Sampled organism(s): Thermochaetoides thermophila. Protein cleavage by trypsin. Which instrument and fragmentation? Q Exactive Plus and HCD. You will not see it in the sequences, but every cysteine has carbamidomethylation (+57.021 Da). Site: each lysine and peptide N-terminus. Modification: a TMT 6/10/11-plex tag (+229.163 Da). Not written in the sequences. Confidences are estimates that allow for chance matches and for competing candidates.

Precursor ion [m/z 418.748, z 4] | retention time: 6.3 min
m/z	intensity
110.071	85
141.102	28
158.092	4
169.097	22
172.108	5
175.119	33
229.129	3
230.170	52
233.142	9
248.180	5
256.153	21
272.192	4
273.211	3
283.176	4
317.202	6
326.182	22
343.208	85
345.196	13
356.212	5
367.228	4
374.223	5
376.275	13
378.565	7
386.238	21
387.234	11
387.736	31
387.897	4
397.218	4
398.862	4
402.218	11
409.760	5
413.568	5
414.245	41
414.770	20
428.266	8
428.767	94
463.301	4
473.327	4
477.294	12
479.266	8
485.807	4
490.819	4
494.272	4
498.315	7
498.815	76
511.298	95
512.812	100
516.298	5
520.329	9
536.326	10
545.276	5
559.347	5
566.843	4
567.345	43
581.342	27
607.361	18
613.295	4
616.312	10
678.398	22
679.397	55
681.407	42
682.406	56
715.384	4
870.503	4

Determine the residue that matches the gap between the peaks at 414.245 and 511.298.
The peaks are 97.053 apart, matching proline (P) with residue mass 97.053.

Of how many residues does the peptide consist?
It contains 12 residues.

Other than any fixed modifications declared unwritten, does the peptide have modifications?
Negative.

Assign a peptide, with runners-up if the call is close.
DGPKPAHPAPAR
Assignment confidence: confident, 99%
Alternative assignments: n/a

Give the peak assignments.
110.071,immonium H
141.102,internal PA-28
158.092,y(1)-17
169.097,internal PA
172.108,y(3)(2+)
175.119,y(1)
229.129,y(2)-17
230.170,whole tag
256.153,y(5)(2+)
317.202,a(1)
326.182,y(3)-17
343.208,y(3)
345.196,b(1)
374.223,a(2)
387.897,b(7)(3+)
397.218,y(4)-17
402.218,b(2)
414.245,y(4)
428.767,b(4)(2+)
477.294,b(5)(2+)
494.272,y(5)-17
511.298,y(5)
512.812,b(6)(2+)
581.342,b(7)(2+)

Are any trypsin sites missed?
No, none.

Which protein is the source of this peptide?
Translin-like protein (CTHT_0047790, G0SAU2, Chaetomium thermophilum), residues 15 to 26.